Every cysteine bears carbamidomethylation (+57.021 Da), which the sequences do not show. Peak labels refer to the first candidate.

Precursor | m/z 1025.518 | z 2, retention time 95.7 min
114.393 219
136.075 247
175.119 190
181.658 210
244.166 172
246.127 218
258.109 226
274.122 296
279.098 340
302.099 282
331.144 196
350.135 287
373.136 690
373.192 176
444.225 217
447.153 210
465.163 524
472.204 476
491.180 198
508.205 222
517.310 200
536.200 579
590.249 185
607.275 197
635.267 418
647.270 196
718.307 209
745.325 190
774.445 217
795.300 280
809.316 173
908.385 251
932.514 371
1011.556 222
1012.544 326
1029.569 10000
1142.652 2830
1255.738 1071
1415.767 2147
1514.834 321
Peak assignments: Imm-Y (136.075); y1+ (175.119); int. CI-CO (246.127); int. ADA (258.109); int. CI (274.122); b2+ (279.098); int. DAD (302.099); int. AVC (331.144); b3+ (350.135); int. DADA (373.136); int. VCI (373.192); int. AVCI (444.225); b4-H2O+ (447.153); b4+ (465.163); a5+ (508.205); y5+ (517.310); b5+ (536.200); a6+ (607.275); b6+ (635.267); y8+ (774.445); b7+ (795.300); b8+ (908.385); y10+ (932.514); y11-H2O+ (1011.556); y11-NH3+ (1012.544); y11+ (1029.569); y12+ (1142.652); y13+ (1255.738); y14+ (1415.767); y15+ (1514.834)
Best hit: YDADAVCIIPGTASVAGITR
How sure: firm
Mods: only the fixed ones | Chemical formula: C88H144N24O30S | Theoretical neutral mass: 2049.0201 Da | Matched intensity: 91% | Cleavages seen: 12 of 19 | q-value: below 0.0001 | Source protein: Probable fatty acid synthase Fas (Fatty acid synthetase) (fas, P95029) | Species: Mycobacterium tuberculosis | Residues the ladder does not order: Y1-D2, G11-T12, A13-V15, A16-T19

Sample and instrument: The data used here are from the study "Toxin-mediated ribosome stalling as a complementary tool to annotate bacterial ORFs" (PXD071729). The sample was obtained from Mycobacterium tuberculosis H37Rv. Protease for the digest: trypsin. The mass spectrometer used for acquisition was Orbitrap Eclipse.